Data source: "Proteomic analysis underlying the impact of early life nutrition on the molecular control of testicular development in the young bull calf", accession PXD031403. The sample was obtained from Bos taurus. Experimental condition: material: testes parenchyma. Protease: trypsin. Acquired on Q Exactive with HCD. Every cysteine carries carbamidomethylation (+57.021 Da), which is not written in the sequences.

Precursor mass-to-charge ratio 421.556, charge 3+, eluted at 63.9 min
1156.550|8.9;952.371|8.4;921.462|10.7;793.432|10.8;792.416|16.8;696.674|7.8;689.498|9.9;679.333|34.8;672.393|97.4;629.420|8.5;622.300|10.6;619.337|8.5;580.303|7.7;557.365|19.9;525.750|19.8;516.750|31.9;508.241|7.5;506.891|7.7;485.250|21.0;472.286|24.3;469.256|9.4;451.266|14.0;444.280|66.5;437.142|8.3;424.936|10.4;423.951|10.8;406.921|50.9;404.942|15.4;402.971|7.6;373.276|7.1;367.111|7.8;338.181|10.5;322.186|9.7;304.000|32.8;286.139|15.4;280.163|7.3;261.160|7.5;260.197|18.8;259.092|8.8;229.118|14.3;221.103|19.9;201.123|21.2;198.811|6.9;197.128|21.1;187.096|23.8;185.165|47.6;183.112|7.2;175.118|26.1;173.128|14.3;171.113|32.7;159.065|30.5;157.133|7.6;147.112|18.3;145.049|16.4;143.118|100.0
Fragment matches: y(1) = 175.118, y(2) = 322.186, y(3) = 485.250, y(4) = 622.300, y(5) = 679.333, y(6) = 792.416, y(7) = 921.462, y(8)++ = 525.750, y(8)-H2O++ = 516.750, a(2) = 185.165
Ranking:
1. LVEELGHYFR, 99%
Formula: C59H87N15O16; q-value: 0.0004; Measured neutral mass: 1261.646 Da; Order taken from the database: L1-V2